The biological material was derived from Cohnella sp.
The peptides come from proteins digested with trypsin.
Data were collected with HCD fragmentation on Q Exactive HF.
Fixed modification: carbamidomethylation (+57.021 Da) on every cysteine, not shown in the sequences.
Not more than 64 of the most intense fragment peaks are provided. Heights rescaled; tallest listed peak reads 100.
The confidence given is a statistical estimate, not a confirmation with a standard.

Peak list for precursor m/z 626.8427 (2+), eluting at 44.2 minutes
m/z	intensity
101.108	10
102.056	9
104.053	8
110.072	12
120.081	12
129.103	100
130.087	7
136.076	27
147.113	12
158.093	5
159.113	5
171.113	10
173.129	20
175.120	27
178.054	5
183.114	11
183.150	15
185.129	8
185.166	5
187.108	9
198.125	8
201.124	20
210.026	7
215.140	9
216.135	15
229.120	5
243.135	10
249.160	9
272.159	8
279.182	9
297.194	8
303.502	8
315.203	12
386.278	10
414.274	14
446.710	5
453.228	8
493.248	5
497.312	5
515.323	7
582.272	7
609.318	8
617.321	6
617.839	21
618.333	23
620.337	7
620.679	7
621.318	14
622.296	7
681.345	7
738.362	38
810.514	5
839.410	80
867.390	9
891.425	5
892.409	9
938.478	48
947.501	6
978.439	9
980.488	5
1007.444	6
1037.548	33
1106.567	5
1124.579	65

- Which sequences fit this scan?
  KSVVTGVEMFR (prob. 99%)

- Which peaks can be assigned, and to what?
  y7 (839.410); y10 (1124.579); y8 (938.478); y6 (738.362); y9 (1037.548); y1 (175.120); p-NH3²⁺ (618.333); p-H2O²⁺ (617.839); int. VT-CO (173.129); int. VT (201.124); b2 (216.135); b4 (414.274); immonium F (120.081); b3 (315.203); int. VT-H2O (183.114); a4 (386.278); a1 (101.108); immonium E (102.056); b5-H2O²⁺ (249.160); int. SV (187.108); b2-H2O (198.125); y3 (453.228); immonium M (104.053); b3-H2O (297.194); y4 (582.272); b5 (515.323); y5 (681.345); int. VE (229.120); y10-H2O (1106.567); int. SV-CO (159.113); y1-NH3 (158.093); b5-H2O (497.312)

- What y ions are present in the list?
  y1, y3, y4, y5, y6, y7, y8, y9 and y10.

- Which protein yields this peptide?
  Elongation factor Tu (tuf, A0ABT6T976, Cohnella hashimotonis), residues 255 to 265.

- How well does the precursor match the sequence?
  The deviation from the calculated m/z of 626.8395 is +5.0 ppm.

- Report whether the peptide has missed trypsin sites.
  The peptide has 1, after K1.